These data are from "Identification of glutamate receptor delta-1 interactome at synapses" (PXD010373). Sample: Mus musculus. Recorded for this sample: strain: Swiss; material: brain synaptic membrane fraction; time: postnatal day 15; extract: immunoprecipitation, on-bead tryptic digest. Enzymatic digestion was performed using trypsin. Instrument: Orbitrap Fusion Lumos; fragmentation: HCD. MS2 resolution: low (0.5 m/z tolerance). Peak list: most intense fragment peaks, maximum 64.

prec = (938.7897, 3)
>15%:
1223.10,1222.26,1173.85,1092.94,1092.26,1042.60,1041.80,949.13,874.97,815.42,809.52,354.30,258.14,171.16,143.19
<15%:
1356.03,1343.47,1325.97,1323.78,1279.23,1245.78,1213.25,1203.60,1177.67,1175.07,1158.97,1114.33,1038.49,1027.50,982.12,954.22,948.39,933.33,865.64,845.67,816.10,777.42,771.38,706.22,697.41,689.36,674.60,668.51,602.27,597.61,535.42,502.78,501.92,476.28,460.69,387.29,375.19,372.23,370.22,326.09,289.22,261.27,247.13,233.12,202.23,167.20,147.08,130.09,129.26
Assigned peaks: a2 (143.19), y1 (147.08), b2 (171.16), b3 (258.14), b4-18 (354.30), y3-18 (370.22), b4 (372.23), y9^2 (602.27), y19^3 (815.42), y14^2 (874.97), y15^2 (948.39), a9 (1038.49), y16^2 (1041.80), y17^2 (1092.26), y18^2 (1173.85), y9 (1203.60), y19-18^2 (1213.25), y19^2 (1222.26), y20^2 (1279.23)
Assignment: VASNPYTWFTMEALEETWRNLQK [99%]
Mods: none
Elemental formula: C128H188N32O38S
Calculated mass: 2813.3483 Da
Precursor error: -0.4 ppm
Intensity explained: 44%
Cleavages seen: 10 of 22
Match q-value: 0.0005
Protein: Spectrin alpha chain, non-erythrocytic 1 (Sptan1, P16546)
Protein positions: 2162-2184
Species: Mus musculus
Measured neutral mass: 2813.347 Da